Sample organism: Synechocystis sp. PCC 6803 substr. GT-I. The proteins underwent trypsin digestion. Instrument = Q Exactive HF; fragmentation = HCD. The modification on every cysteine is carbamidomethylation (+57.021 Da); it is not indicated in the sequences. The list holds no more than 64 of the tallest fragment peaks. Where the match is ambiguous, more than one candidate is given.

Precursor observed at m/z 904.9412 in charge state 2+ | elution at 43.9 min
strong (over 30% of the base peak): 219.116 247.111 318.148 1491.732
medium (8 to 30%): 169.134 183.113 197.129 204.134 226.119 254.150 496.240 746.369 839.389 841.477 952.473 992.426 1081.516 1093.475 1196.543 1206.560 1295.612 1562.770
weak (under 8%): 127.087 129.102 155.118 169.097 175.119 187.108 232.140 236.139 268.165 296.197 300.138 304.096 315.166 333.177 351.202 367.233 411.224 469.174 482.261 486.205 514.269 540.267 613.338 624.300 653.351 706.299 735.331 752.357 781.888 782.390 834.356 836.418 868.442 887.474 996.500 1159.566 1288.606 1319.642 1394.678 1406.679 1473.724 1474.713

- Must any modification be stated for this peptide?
  Yes. To report: oxidation on M1.

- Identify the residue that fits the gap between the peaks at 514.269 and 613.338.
  Measured gap 99.069 versus residue mass 99.068: a match to valine (V).

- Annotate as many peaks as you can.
  204.134: y2 | 333.177: y3 | 496.240: y4 | 624.300: y5 | 752.357: y6 | 839.389: y7 | 952.473: y8 | 1081.516: y9 | 1196.543: y10 | 1295.612: y11 | 1394.678: y12 | 1491.732: y13 | 746.369: y13²⁺ | 1562.770: y14 | 781.888: y14²⁺ | 247.111: b2 | 318.148: b3 | 514.269: b5 | 613.338: b6 | 129.102: y1-H2O | 187.108: y2-NH3 | 315.166: y3-H2O | 735.331: y6-NH3 | 1473.724: y13-H2O | 1474.713: y13-NH3 | 183.113: b2-CH4SO | 254.150: b3-CH4SO | 300.138: b3-H2O | 351.202: b4-CH4SO | 219.116: a2 | 169.097: int AP | 169.134: int PV-CO | 197.129: int PV | 268.165: int VAP | 296.197: int PVV | 367.233: int VAPV | 411.224: int PVVD | 540.267: int PVVDE | 653.351: int PVVDEI | 782.390: y14²⁺ iso1

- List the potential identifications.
  M(+15.99)VAPVVDEISQQYEGK [99%]

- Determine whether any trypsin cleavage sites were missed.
  None were missed.

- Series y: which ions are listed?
  y2, y3, y4, y5, y6, y7, y8, y9, y10, y11, y12, y13 and y14.

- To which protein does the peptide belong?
  Thioredoxin (trxA, P52231), residues 37 to 52.

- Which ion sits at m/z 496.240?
  You are looking at y4 at m/z 496.240, which corresponds to the last 4 residues (YEGK), charge 1+.